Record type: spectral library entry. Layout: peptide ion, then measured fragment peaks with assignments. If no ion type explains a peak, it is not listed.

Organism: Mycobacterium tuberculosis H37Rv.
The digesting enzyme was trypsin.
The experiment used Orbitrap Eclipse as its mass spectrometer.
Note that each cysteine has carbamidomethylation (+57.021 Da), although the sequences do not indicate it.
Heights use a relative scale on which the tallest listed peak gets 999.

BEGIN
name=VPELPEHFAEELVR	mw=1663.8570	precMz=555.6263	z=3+
m/e;rel_int;assignment
110.07;195;H immonium
120.08;460;F immonium
175.12;242;y1
191.12;227;internal-FA-CO
199.11;394;internal-PE-CO
219.11;140;internal-FA
227.10;662;internal-PE
340.19;423;internal-PEL
500.76;282;y8++
522.60;999;y13+++
613.81;757;y10++
645.36;174;y5
670.36;607;y11++
716.39;525;y6
734.88;165;y12++
783.40;310;y13++
863.46;446;y7
1000.53;118;y8
1226.61;276;y10
END
Reliability: confident, 99%

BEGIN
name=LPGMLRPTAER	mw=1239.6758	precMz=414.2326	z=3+
m/e;rel_int;assignment
155.08;76;internal-PG
175.12;205;y1
365.21;37;y6++
376.54;172;y10+++
421.74;69;y7++
487.27;101;y8++
515.78;999;y9++
555.79;59;y10-NH3++
564.30;475;y10++
573.30;221;y5
712.37;50;y6-NH3
825.46;71;y7-NH3
1013.52;59;y9-NH3
END
Reliability: confident, 99%

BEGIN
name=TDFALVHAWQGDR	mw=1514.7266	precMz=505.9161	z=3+
m/e;rel_int;assignment
110.07;531;H immonium
120.08;759;F immonium
175.12;894;y1
189.09;352;a2
217.08;326;b2
435.20;811;y7++
484.74;231;y8++
650.34;261;y11++
650.83;340;y11++ isotope
661.31;643;y5
732.34;906;y6
869.40;999;y7
968.47;381;y8
END
Reliability: confident, 99%

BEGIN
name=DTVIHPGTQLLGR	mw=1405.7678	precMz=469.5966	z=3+
m/e;rel_int;assignment
110.07;222;H immonium
175.12;124;y1
189.09;207;a2
199.07;67;b2-H2O
217.08;83;b2
223.16;64;internal-IH-CO
232.14;82;y2
235.12;64;internal-HP
251.15;222;internal-IH
298.14;74;b3-H2O
345.22;183;y3
350.22;164;internal-VIH
421.25;154;y8++
458.31;145;y4
480.77;133;y9-H2O++
489.78;138;y9++
595.85;63;y11++
744.44;140;y7
824.47;81;y8-NH3
841.49;999;y8
END
Reliability: confident, 99%

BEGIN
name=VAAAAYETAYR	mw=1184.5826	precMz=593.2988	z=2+
m/e;rel_int;assignment
115.09;90;internal-AA-CO
136.08;97;Y immonium
143.08;124;internal-AA
143.12;390;a2
171.11;560;b2
175.12;122;y1
214.12;182;internal-AAA
242.15;467;b3
285.16;150;internal-AAAA
285.19;99;a4
313.19;163;b4
321.16;40;y2-NH3
338.18;61;y2
356.23;43;a5
384.23;46;b5
409.22;85;y3
493.24;33;y4-NH3
510.27;328;y4
621.30;41;y5-H2O
639.31;452;y5
802.38;973;y6
873.41;999;y7
944.45;711;y8
1015.49;897;y9
1086.52;338;y10
END
Reliability: confident, 99%